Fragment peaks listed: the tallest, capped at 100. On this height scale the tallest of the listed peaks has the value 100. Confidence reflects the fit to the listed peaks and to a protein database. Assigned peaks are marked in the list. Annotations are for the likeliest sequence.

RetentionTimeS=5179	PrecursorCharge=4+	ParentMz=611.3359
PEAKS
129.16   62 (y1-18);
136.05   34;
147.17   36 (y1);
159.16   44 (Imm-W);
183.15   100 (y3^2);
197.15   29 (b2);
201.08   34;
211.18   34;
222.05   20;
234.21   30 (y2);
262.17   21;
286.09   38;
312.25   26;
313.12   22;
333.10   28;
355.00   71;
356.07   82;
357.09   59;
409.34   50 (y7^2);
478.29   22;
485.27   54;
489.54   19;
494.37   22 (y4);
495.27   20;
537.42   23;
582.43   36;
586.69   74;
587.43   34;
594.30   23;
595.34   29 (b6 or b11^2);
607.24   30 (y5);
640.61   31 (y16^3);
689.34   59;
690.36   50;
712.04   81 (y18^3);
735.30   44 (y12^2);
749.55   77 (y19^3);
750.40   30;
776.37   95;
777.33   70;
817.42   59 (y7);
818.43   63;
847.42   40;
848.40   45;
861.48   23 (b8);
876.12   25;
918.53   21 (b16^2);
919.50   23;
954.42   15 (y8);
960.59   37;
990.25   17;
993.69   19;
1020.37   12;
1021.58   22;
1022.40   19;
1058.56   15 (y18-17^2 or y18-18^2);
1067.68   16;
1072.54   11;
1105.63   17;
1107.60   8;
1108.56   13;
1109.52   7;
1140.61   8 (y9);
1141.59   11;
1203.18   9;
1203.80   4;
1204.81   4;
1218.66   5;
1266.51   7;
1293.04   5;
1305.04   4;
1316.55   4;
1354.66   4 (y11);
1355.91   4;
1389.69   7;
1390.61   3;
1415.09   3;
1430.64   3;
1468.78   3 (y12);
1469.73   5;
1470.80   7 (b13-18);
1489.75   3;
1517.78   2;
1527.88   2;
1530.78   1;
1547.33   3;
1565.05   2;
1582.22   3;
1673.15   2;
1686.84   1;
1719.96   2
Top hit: VPLTLAEHINTLWHPLLEMSK
Reliability: 99%
Calculated monoisotopic mass: 2441.3141 Da; Backbone bonds with an ion: 14 of 20; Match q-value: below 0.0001; Measured neutral mass: 2441.314 Da; Order not fixed by the main ion series: V1-P2, T4-L5, A6-H8, T11-L12, P15-L16

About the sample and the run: organism=Xenopus laevis. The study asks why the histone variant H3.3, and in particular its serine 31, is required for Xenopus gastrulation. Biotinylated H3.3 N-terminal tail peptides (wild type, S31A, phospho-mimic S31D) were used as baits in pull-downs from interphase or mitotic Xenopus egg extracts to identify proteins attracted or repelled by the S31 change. Conditions of this sample: material: egg extract; extract: biotinylated H3.3 N-terminal tail peptide pull-down, streptavidin beads. Digestion enzyme: trypsin. Instrument used: Orbitrap Fusion. Fragmentation used: HCD. Fragment masses are of low resolution, good to about 0.5 m/z.